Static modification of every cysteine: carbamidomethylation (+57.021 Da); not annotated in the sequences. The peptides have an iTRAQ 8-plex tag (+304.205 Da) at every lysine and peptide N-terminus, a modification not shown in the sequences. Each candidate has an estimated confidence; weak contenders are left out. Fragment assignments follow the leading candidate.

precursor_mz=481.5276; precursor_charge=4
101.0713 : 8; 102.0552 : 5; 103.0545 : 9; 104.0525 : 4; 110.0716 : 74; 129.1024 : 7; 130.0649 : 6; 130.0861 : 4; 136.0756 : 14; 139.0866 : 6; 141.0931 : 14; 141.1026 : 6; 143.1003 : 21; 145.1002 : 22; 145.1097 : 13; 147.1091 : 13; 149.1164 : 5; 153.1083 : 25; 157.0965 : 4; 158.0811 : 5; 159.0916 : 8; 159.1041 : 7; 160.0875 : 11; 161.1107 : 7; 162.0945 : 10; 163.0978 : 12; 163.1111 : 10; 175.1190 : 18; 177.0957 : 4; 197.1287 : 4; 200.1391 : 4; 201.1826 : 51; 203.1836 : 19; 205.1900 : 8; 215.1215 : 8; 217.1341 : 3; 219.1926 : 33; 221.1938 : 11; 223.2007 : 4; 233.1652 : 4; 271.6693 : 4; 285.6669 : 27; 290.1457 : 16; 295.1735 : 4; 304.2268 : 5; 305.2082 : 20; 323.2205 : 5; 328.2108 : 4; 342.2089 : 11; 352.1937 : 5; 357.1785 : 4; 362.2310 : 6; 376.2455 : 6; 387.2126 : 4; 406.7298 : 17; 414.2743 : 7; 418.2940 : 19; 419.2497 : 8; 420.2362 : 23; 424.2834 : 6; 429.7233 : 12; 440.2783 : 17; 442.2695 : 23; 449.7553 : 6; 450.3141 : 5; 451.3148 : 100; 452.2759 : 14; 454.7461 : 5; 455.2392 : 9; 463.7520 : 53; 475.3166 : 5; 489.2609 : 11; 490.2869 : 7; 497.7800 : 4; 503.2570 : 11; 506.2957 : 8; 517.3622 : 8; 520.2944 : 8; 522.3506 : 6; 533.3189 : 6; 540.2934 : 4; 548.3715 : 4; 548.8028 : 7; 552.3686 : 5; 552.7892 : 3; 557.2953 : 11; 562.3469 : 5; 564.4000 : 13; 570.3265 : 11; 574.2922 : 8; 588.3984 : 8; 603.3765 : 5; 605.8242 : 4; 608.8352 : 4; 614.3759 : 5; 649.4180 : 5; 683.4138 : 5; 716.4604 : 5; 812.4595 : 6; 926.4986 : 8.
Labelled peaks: 451.31: y1, 552.37: y2, 649.42: y3, 420.24: b1, 557.30: b2, 429.72: b5 2+, 503.26: b6 2+, 552.79: b7 2+, 110.07: H immonium
ID: DHPFGFVAVPTK
Conf.: 99%
Close rivals: none
Modifications: only the fixed ones
Precursor mass error: -3.2 ppm
Matched intensity: 21%
Bonds covered: 8 of 11
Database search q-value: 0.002
Protein: SUMO-conjugating enzyme UBC9 (UBE2I, P63279)
Location: 19-30
Organism: Homo sapiens
Residues whose order the peaks leave open: P3-G5, A8-V9

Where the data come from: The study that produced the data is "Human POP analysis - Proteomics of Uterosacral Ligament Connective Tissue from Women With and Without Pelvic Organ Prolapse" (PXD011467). The sample is from Homo sapiens. Recorded for this sample: material: uterosacral ligament connective tissue. Proteins were proteolysed with trypsin. Acquisition instrument: Q Exactive.